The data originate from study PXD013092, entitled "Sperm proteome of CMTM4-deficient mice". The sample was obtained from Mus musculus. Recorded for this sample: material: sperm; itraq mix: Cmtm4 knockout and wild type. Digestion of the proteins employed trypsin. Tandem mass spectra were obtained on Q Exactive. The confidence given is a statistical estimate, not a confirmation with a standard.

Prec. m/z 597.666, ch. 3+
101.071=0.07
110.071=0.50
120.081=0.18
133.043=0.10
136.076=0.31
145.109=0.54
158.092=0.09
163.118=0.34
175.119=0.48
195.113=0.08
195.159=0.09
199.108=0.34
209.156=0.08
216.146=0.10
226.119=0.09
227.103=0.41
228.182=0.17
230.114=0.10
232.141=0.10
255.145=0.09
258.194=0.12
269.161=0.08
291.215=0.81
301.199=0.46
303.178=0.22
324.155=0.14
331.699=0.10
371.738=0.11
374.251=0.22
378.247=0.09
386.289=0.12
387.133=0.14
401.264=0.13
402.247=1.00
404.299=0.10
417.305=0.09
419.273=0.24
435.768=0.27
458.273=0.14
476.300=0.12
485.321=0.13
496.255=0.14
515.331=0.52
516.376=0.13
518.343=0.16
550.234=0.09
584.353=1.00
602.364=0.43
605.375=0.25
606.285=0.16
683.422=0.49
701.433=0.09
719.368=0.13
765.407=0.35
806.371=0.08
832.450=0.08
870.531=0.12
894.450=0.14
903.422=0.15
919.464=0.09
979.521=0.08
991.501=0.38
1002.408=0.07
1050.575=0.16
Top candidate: (+144.10)-SAVLSVVPEC(+57.02)SVQK(+144.10)
Assignment confidence: 99%
Alternatives: -
Mods: an iTRAQ 4-plex tag on the N-terminus, carbamidomethylation on C10 and an iTRAQ 4-plex tag on K14
Formula: C72[13C]6H135N19[15N]2O24S
From protein: Solute carrier family 6, member 16 (Slc6a16, A0A1L1SR47)
Location: 476-489
Neutral mass: 1789.976 Da
Residues whose order the peaks leave open: none
Fragment ions:
101.071=0.07 imm Q
110.071=0.50 ?
120.081=0.18 ?
133.043=0.10 imm C(cam)
136.076=0.31 ?
145.109=0.54 tag ion
158.092=0.09 ?
163.118=0.34 ?
175.119=0.48 ?
195.113=0.08 ?
195.159=0.09 ?
199.108=0.34 PE-CO internal
209.156=0.08 ?
216.146=0.10 ?
226.119=0.09 ?
227.103=0.41 PE internal
228.182=0.17 ?
230.114=0.10 ?
232.141=0.10 b1
255.145=0.09 ?
258.194=0.12 ?
269.161=0.08 ?
291.215=0.81 y1
301.199=0.46 ?
303.178=0.22 b2
324.155=0.14 ?
331.699=0.10 ?
371.738=0.11 ?
374.251=0.22 a3
378.247=0.09 ?
386.289=0.12 ?
387.133=0.14 PEC(+57.02) internal
401.264=0.13 y2-H2O
402.247=1.00 b3
404.299=0.10 ?
417.305=0.09 ?
419.273=0.24 y2
435.768=0.27 ?
458.273=0.14 ?
476.300=0.12 ?
485.321=0.13 ?
496.255=0.14 y7++
515.331=0.52 b4
516.376=0.13 ?
518.343=0.16 y3
550.234=0.09 ?
584.353=1.00 b5-H2O
602.364=0.43 b5
605.375=0.25 y4
606.285=0.16 ?
683.422=0.49 b6-H2O
701.433=0.09 b6
719.368=0.13 ?
765.407=0.35 y5
806.371=0.08 ?
832.450=0.08 ?
870.531=0.12 ?
894.450=0.14 y6
903.422=0.15 ?
919.464=0.09 ?
979.521=0.08 ?
991.501=0.38 y7
1002.408=0.07 ?
1050.575=0.16 ?